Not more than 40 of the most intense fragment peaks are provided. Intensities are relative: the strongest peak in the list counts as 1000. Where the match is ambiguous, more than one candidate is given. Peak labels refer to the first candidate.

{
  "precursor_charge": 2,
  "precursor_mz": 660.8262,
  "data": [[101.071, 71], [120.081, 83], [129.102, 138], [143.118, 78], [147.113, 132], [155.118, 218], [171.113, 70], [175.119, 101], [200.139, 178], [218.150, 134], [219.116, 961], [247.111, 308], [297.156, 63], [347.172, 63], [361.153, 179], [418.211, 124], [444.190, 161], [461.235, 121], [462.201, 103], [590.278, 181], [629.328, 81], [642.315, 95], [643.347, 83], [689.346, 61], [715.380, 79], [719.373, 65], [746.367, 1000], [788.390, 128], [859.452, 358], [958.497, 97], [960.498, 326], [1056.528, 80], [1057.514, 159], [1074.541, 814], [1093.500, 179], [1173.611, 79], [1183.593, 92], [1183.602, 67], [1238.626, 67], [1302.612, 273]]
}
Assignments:
  746.367 y7
  219.116 a2
  1074.541 y10
  859.452 y8
  960.498 y9
  247.111 b2
  590.278 y5
  361.153 b3
  200.139 y2-H2O
  444.190 b4-H2O
  1057.514 y10-NH3
  129.102 y1-H2O
  218.150 y2
  147.113 y1
  461.235 y4
  462.201 b4
  1056.528 y10-H2O
  1173.611 y11
  143.118 internal-LG-CO
  171.113 internal-LG
  297.156 b3-CH4SO
  689.346 y6
Potential peptides:
- M[Oxidation]VNTLGVENEAK	0.99
Calculated monoisotopic mass: 1319.6391 Da; Error: -1.0 ppm; From protein: Spindle assembly checkpoint component mad1 isoform X1 (LOC104238547, A0A1U7XK23); Precursor neutral mass: 1319.638 Da; Stretches of unproven order: N9-E10

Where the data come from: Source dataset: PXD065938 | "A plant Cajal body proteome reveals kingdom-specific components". Organism: Nicotiana benthamiana. Conditions of this sample: material: leaf nuclear fractions and isolated Cajal bodies; extract: fluorescence-activated sorted nuclei and particles, crosslink reversed; method: label-free, Orbitrap Exploris 480, top20 HCD; pooled peak list. The protein sample was treated with trypsin for digestion. The software merged each recognised isotope cluster into one peak at charge 1.